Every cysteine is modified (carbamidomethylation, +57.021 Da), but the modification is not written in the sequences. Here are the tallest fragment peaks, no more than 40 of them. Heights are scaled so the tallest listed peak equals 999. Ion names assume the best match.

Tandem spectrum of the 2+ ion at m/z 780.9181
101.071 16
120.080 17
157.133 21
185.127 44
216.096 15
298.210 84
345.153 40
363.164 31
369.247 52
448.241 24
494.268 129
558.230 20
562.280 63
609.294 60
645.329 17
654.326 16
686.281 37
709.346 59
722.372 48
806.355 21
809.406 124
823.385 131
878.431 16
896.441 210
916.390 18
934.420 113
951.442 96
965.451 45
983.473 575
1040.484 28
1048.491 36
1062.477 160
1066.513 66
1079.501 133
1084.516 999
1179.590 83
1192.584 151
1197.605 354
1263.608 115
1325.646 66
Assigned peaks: Q immonium (101.07), F immonium (120.08), a2 (157.13), b2 (185.13), b3 (298.21), b4 (369.25), y4 (448.24), y5 (562.28), y6 (709.35), y7-NH3 (806.36), y7 (823.39), y8-NH3 (934.42), y8 (951.44), y9-NH3 (1062.48), y9 (1079.50), y10 (1192.58), y11 (1263.61)
ID: ALLALQQNFNAETK
Chance of being right: 99%
Modifications: none; Error: -5.8 ppm; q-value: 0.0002; Neutral mass: 1559.822 Da

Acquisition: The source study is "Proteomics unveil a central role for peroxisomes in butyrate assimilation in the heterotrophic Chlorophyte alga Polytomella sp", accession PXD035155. Organism(s): Polytomella sp. SAG 198.80. Sample details: strain: SAG 198.80; material: cells; medium: HAP medium with acetate (1 gC/L); time: exponential growth phase. Protease used: trypsin. Instrument used: Q Exactive HF.